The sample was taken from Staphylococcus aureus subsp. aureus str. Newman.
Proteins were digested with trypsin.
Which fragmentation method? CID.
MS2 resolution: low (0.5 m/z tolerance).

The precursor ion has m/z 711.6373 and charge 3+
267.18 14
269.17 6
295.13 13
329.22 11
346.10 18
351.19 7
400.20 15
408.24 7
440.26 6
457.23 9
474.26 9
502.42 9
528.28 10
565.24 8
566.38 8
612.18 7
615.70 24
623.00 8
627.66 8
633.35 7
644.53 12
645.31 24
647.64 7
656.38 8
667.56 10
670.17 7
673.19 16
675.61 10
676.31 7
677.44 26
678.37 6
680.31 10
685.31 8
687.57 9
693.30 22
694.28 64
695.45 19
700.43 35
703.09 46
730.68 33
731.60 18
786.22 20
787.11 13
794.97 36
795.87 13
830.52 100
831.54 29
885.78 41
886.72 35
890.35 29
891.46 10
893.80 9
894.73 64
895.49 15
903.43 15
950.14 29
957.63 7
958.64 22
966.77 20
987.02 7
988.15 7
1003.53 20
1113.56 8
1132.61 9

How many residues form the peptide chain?
It contains 18 residues.

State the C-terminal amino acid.
It is lysine (K).

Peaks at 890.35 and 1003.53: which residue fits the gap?
The spacing of 113.18 matches leucine or isoleucine (L/I), whose residue mass is 113.08.

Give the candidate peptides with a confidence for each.
C(cam)GQQAQDDVQIC(cam)TQC(cam)GHK
Reliability: 99%

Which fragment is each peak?
y(2)-NH3 = 267.18, b(3) = 346.10, b(4)-NH3 = 457.23, b(4) = 474.26, y(9)++ = 566.38, y(5)-NH3 = 612.18, y(10)++ = 615.70, a(6) = 645.31, b(6)-NH3 = 656.38, b(6) or y(11)++ = 673.19, b(12)-H2O++ = 693.30, y(12)++ = 730.68, y(13)++ = 794.97, y(14)++ = 830.52, y(7) = 890.35, y(7) M+1 = 891.46, y(15)++ = 894.73, b(8) = 903.43, y(16)++ = 958.64, y(17)++ = 987.02, y(8) = 1003.53

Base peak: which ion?
The ion y(14)++ accounts for m/z 830.52: the last 14 residues (AQDDVQICTQCGHK), charge 2+.

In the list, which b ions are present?
b3, b4 and b8.

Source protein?
Membrane-associated protein TcaA (tcaA, A6QJJ7), residues 7 to 24.

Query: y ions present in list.
y7, y8, y9, y10, y12, y13, y14, y15, y16 and y17.